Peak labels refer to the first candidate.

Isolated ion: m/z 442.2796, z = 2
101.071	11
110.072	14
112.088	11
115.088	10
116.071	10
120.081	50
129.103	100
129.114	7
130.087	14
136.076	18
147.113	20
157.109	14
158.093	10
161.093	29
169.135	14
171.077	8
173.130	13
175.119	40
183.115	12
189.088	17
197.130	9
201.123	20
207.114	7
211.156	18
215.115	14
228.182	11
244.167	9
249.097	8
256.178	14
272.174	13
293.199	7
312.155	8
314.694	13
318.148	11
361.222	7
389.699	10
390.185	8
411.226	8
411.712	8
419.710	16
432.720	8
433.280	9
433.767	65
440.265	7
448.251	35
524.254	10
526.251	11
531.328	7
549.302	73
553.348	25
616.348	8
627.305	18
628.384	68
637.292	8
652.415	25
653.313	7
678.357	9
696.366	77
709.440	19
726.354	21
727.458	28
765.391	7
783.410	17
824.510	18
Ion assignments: 112.088 -> imm R-NH3; 129.114 -> a1+; 157.109 -> y1-H2O+; 158.093 -> y1-NH3+; 175.119 -> y1+; 215.115 -> y2-NH3+; 228.182 -> a2+; 256.178 -> b2+; 314.694 -> y6++; 433.280 -> prec-H2O++; 433.767 -> prec-NH3++; 440.265 -> b4+; 531.328 -> y5+; 553.348 -> b5+; 628.384 -> y6+; 652.415 -> b6+; 709.440 -> b7+; 727.458 -> y7+
Peptide: RVPSLVGR
Confidence: firm, 99%
Mods: none
Formula: C38H70N14O10
Calculated monoisotopic mass: 882.5399 Da
Share of listed intensity explained: 32%
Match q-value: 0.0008
Protein match: Methyl-coenzyme M reductase subunit alpha (mcrA, Q6LWZ5)
Organism: Methanococcus maripaludis
Peptide ends: one end was not made by the enzyme

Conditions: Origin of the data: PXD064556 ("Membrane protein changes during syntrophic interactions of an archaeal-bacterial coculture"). Species in the dataset: Nitratidesulfovibrio vulgaris str. Hildenborough and Methanococcus maripaludis S2. Recorded for this sample: treatment: monoculture; material: whole cells; medium: CCMA medium, anaerobic, 37 °C; time: stationary phase. The sample was digested using trypsin. Recorded with HCD fragmentation (instrument: Orbitrap Exploris 480).